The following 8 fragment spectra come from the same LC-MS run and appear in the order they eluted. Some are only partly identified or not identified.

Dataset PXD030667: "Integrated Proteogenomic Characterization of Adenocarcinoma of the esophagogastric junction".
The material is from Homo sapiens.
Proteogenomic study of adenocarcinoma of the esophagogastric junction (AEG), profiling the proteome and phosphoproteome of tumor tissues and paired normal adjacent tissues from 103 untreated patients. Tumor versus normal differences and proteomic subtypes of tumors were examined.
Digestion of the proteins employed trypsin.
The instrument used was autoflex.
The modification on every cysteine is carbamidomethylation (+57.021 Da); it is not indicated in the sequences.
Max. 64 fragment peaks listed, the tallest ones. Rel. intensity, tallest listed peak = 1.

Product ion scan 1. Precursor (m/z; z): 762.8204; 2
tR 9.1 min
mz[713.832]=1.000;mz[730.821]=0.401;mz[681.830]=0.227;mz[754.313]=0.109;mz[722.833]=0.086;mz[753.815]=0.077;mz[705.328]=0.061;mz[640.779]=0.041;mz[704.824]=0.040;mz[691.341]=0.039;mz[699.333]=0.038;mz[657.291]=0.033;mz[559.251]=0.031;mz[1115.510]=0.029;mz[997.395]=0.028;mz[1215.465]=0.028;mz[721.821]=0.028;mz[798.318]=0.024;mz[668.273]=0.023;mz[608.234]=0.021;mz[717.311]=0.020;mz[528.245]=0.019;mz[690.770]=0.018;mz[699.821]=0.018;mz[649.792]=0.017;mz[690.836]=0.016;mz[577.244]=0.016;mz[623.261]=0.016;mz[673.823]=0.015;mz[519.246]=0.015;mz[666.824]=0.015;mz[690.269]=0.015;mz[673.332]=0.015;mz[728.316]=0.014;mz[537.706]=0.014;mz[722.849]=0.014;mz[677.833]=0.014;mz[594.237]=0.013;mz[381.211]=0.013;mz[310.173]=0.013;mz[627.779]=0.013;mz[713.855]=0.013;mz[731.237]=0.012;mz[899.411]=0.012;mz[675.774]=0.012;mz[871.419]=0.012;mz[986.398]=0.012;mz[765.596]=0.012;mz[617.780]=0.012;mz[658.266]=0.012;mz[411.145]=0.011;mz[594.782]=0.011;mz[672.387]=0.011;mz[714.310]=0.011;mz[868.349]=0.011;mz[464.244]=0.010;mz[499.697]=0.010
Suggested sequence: RSS(ph)KEEAEM(ox)AYK [possible, 50%] / RS(ph)SKEEAEM(ox)AYK [possible, 45%]
Source protein: Polymeric immunoglobulin receptor (PIGR, P01833)
Protein positions: 733-744
Ions assigned, taking the likeliest candidate:
* 310.173 = y2
* 381.211 = y3
* 464.244 = y4-CH4SO
* 528.245 = y4
* 559.251 = b10-H3PO4^2
* 608.234 = b10^2
* 640.779 = b11-H3PO4^2
* 657.291 = y5
* 668.273 = b5
* 675.774 = y11-H2O^2
* 699.333 = b6-H3PO4
* 713.832 = p-H3PO4^2
* 728.316 = y6
* 730.821 = p-CH4SO^2
* 753.815 = p-H2O^2
* 754.313 = p-NH3^2
* 868.349 = b7
* 899.411 = b8-H3PO4
* 986.398 = y8
* 997.395 = b8
* 1215.465 = b10

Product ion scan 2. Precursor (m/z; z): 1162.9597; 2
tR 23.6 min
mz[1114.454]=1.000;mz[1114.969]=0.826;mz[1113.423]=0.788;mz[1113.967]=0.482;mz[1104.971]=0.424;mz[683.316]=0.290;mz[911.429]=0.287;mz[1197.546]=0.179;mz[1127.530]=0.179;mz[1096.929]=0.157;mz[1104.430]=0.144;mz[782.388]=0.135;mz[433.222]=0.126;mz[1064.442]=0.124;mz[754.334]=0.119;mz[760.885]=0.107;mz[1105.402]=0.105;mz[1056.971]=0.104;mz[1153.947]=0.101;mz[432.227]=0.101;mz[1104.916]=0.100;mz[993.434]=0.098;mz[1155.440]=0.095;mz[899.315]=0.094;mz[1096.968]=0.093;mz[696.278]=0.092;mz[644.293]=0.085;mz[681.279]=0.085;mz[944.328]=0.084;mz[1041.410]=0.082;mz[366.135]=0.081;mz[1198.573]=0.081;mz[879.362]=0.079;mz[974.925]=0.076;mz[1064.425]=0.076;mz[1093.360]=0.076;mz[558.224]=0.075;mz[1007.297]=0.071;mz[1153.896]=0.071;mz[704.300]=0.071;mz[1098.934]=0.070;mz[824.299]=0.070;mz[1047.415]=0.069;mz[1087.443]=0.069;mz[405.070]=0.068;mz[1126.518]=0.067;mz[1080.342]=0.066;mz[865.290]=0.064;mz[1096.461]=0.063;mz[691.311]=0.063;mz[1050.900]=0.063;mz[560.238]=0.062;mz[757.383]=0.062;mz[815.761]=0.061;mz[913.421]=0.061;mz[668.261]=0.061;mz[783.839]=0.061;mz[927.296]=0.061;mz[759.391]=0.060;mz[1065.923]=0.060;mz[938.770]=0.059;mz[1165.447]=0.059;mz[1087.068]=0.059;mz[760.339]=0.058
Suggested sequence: DQSSWQNS(ph)DASQEVGGHQER [possible, 60%] / DQSS(ph)WQNSDASQEVGGHQER [unlikely, 15%] / DQS(ph)SWQNSDASQEVGGHQER [unlikely, 10%]
Source protein: 182 kDa tankyrase-1-binding protein (TNKS1BP1, Q9C0C2)
Protein positions: 1044-1063
Ions assigned, taking the likeliest candidate:
* 432.227 = y3
* 683.316 = y6
* 691.311 = y13-H3PO4^2
* 782.388 = y7
* 911.429 = y8
* 1041.410 = y18^2
* 1096.461 = y19-H2O^2
* 1096.929 = y19-NH3^2
* 1096.968 = y19-H2O^2 isotope
* 1113.967 = p-H3PO4^2
* 1126.518 = y10
* 1153.947 = p-H2O^2
* 1197.546 = y11

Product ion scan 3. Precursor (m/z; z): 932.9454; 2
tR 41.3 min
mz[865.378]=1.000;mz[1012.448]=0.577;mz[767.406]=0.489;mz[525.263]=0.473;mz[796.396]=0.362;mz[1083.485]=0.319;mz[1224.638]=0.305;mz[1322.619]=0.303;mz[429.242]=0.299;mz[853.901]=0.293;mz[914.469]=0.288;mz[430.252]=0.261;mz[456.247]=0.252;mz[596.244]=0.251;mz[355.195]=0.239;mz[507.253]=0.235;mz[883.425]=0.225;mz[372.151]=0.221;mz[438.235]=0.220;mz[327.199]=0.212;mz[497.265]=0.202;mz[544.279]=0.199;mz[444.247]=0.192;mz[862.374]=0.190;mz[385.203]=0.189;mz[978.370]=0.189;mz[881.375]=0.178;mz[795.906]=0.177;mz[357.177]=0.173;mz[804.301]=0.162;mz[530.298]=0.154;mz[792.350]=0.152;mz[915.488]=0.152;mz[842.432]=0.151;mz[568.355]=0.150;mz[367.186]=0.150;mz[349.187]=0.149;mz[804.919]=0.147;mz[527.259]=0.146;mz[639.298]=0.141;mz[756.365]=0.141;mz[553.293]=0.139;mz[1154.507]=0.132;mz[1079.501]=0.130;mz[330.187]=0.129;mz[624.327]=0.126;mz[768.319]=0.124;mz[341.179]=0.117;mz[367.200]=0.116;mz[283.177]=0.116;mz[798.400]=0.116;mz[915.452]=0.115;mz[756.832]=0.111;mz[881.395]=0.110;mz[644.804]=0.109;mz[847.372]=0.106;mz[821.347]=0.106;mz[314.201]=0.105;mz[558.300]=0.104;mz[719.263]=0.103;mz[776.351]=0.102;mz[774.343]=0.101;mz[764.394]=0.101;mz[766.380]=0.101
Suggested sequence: ASPVTSPAAAFPTAS(ph)PANK [confident, 98%]
Mods: phosphorylation on S15
Precursor mass error: -0.3 ppm
Matched intensity: 50%
Bond coverage: 11 of 18
Source protein: Bromodomain adjacent to zinc finger domain protein 2A (BAZ2A, Q9UIF9)
Protein positions: 495-513
Ions assigned:
* 327.199 = a4
* 355.195 = b4
* 357.177 = internal TSPA
* 429.242 = y4
* 438.235 = b5-H2O
* 456.247 = b5
* 525.263 = b6-H2O
* 553.293 = internal PVTSPA
* 596.244 = y5
* 764.394 = b9-H2O
* 767.406 = y8-H3PO4
* 768.319 = y7
* 804.919 = y17-H3PO4^2
* 847.372 = y8-H2O
* 853.901 = y17^2
* 865.378 = y8
* 914.469 = y9-H3PO4
* 1012.448 = y9
* 1083.485 = y10
* 1154.507 = y11
* 1224.638 = y13-H3PO4
* 1322.619 = y13

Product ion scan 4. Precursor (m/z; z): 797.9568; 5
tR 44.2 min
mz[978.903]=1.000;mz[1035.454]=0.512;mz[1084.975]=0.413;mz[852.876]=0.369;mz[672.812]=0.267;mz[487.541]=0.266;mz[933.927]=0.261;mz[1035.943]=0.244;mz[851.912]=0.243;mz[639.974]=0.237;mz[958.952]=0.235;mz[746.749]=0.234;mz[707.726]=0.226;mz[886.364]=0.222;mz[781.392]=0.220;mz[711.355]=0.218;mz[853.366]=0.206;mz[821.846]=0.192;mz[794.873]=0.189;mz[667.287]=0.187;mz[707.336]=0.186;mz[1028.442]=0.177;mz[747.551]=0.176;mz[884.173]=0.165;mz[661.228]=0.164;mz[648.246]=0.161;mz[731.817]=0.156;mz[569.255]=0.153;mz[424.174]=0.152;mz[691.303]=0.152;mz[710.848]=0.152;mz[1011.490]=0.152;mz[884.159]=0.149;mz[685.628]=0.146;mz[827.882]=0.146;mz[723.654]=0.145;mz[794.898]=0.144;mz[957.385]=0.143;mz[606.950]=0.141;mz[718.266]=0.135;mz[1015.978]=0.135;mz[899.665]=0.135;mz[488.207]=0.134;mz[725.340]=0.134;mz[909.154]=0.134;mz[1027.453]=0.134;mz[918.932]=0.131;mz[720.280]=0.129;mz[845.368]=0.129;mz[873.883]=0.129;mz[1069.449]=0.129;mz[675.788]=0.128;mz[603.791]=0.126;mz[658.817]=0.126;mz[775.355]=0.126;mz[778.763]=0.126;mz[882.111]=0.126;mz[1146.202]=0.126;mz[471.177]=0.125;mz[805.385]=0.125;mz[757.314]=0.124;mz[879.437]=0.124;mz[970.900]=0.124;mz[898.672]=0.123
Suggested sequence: ASS(ph)AGPEGGGVRPEQPFIVLGQEEYGEHHSSIMHCR [possible, 45%] / AS(ph)SAGPEGGGVRPEQPFIVLGQEEYGEHHSSIMHCR [possible, 45%]
Source protein: WD repeat-containing protein 91 (WDR91, A4D1P6)
Protein positions: 380-415
Ions assigned, taking the likeliest candidate:
* 667.287 = y11-NH3^2
* 675.788 = y11^2
* 723.654 = y18^3
* 757.314 = y12^2
* 821.846 = y13^2
* 852.876 = b17^2
* 886.364 = y14^2
* 958.952 = b19^2
* 978.903 = y16^2
* 1027.453 = y8
* 1035.454 = y17^2
* 1084.975 = y18^2

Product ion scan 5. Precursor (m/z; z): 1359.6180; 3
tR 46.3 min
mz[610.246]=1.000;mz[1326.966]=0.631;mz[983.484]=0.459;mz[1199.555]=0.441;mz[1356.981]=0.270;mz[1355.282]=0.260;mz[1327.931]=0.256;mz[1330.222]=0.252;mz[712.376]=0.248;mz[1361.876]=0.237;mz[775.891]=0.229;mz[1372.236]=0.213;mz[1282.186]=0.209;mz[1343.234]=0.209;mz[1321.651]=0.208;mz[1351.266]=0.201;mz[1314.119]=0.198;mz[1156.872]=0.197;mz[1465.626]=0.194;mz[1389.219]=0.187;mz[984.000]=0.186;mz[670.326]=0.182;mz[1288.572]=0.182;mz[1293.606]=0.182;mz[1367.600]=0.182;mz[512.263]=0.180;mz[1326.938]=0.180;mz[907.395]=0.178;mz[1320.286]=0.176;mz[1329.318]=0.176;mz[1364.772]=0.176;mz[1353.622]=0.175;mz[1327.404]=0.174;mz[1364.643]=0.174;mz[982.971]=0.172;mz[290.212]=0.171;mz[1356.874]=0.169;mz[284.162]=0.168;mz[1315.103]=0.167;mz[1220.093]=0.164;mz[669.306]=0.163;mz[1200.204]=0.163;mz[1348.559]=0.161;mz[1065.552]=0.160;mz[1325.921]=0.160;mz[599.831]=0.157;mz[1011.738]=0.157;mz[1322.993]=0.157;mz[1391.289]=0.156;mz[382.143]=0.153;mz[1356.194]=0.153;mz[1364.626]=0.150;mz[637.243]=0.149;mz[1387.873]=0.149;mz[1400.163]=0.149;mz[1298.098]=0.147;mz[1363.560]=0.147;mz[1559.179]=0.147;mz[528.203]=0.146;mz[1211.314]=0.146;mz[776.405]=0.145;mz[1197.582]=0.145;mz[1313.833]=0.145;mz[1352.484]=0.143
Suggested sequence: TLS(ph)VEPSQQLDTASTEETDPETSQPEPNRPSELDLR [unlikely, 30%] / T(ph)LSVEPSQQLDTASTEETDPETSQPEPNRPSELDLR [unlikely, 25%]
Ions assigned, taking the likeliest candidate:
* 284.162 = b3-H3PO4
* 382.143 = b3
* 512.263 = b5-H3PO4
* 610.246 = b5
* 775.891 = y13^2
* 982.971 = y17^2
* 1065.552 = b10-H3PO4
* 1314.119 = y23^2
* 1326.966 = p-H3PO4^3
* 1353.622 = p-H2O^3
* 1400.163 = y25^2

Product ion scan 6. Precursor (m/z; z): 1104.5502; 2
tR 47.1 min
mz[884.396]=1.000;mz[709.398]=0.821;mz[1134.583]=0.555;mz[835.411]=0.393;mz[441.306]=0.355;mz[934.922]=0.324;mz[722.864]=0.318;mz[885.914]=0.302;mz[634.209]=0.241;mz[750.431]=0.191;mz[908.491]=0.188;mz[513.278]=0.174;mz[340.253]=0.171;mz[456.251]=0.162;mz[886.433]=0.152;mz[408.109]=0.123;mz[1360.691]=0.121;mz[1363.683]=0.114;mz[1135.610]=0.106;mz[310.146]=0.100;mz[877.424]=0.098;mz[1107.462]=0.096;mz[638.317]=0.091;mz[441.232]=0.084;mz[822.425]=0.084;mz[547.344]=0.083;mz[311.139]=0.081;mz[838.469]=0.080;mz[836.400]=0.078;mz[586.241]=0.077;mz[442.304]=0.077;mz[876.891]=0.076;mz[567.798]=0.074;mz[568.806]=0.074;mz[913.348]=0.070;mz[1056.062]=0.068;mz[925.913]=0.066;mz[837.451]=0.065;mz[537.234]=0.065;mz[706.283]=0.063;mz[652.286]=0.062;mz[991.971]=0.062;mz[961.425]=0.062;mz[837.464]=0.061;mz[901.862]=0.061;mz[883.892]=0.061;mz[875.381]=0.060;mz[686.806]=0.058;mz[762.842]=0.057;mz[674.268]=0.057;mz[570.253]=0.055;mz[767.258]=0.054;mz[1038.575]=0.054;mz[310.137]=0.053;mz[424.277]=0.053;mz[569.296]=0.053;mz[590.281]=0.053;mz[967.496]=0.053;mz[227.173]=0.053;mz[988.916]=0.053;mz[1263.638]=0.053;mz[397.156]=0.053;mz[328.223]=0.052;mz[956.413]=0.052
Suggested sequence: LIITPET(ph)PEPEAQPVGPPSR [confident, 99%]
Mods: phosphorylation on T7
Precursor mass error: -0.8 ppm
Matched intensity: 60%
Bond coverage: 11 of 19
Source protein: Inositol-trisphosphate 3-kinase C (ITPKC, Q96DU7)
Protein positions: 330-349
Ions assigned:
* 227.173 = b2
* 328.223 = internal IIT
* 340.253 = b3
* 441.232 = internal ITPE
* 441.306 = b4
* 456.251 = y4
* 513.278 = y5
* 567.798 = y11^2
* 634.209 = internal PET(ph)PE
* 709.398 = y7
* 750.431 = b7-H3PO4
* 762.842 = y14-NH3^2
* 835.411 = y16-H3PO4^2
* 837.464 = y8
* 875.381 = y16-H2O^2
* 884.396 = y16^2
* 908.491 = y9
* 925.913 = y17-H2O^2
* 934.922 = y17^2
* 1134.583 = y11
* 1263.638 = y12
* 1360.691 = y13

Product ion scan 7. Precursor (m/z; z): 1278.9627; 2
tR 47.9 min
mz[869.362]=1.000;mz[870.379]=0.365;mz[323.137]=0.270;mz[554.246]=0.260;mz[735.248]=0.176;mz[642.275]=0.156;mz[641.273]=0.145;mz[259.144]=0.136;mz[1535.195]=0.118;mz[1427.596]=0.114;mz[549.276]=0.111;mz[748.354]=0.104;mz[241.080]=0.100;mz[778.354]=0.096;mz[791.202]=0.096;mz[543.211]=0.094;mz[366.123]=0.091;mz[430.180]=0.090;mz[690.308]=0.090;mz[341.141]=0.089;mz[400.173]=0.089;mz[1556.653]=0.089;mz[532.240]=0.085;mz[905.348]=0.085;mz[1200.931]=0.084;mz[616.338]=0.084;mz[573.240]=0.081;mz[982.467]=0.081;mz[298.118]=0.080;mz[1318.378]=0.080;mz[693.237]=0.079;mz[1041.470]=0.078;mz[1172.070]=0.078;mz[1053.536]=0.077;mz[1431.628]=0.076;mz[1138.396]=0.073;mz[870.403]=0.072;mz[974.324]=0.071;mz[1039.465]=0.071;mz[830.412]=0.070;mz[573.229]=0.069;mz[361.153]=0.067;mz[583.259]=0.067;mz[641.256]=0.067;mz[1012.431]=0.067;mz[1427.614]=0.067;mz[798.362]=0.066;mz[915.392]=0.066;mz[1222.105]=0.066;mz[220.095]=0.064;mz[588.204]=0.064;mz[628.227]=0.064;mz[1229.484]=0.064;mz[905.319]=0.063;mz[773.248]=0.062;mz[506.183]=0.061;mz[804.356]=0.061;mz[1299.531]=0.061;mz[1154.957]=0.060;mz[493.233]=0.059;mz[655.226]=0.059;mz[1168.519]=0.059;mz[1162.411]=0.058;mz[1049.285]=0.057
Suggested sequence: (pyro)-QASAS(ph)YDSEEEEEGLPMSYDEK [possible, 55%] / (pyro)-QASASYDS(ph)EEEEEGLPMSYDEK [unlikely, 20%] / (pyro)-QAS(ph)ASYDSEEEEEGLPMSYDEK [unlikely, 10%]
Source protein: Bromodomain-containing protein 3 (BRD3, Q15059)
Protein positions: 556-577
Ions assigned, taking the likeliest candidate:
* 323.137 = b4-H2O
* 341.141 = b4
* 554.246 = y4
* 573.229 = b6-H3PO4
* 641.273 = y5
* 869.362 = y7
* 982.467 = y8
* 1039.465 = y9
* 1162.411 = b11-H3PO4
* 1168.519 = y10

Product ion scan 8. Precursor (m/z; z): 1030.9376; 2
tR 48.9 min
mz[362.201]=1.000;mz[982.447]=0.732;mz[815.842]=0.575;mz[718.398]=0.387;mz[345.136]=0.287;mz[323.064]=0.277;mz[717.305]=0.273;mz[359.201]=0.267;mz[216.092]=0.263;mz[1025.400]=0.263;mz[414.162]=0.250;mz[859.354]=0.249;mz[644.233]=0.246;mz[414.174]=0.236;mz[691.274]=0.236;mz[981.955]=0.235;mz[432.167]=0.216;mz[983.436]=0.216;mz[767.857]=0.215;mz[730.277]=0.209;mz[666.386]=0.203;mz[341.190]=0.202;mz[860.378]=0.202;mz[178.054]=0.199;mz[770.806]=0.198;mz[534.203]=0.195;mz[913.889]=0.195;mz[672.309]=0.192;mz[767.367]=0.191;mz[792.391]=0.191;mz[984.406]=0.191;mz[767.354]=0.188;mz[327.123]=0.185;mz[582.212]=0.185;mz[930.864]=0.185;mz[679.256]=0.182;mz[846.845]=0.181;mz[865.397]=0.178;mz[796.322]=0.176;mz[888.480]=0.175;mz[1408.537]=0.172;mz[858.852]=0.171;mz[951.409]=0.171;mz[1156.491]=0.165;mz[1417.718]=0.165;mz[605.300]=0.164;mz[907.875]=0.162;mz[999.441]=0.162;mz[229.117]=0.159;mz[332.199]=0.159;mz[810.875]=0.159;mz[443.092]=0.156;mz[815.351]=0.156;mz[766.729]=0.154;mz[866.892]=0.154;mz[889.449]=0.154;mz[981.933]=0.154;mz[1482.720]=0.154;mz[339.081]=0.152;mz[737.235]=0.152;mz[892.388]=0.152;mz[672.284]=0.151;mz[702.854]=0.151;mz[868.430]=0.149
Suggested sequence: DTQSPSTCS(ph)EGLLGWSQK [possible, 50%] / DTQSPST(ph)CSEGLLGWSQK [unlikely, 20%] / DTQSPS(ph)TCSEGLLGWSQK [unlikely, 15%]
Source protein: 182 kDa tankyrase-1-binding protein (TNKS1BP1, Q9C0C2)
Protein positions: 709-726
Ions assigned, taking the likeliest candidate:
* 327.123 = b3-H2O
* 345.136 = b3
* 362.201 = y3
* 414.162 = b4-H2O
* 432.167 = b4
* 605.300 = y5
* 717.305 = b7
* 718.398 = y6
* 815.351 = y14^2
* 858.852 = y15^2
* 859.354 = y15^2 isotope
* 888.480 = y8
* 913.889 = y16-H2O^2
* 981.955 = p-H3PO4^2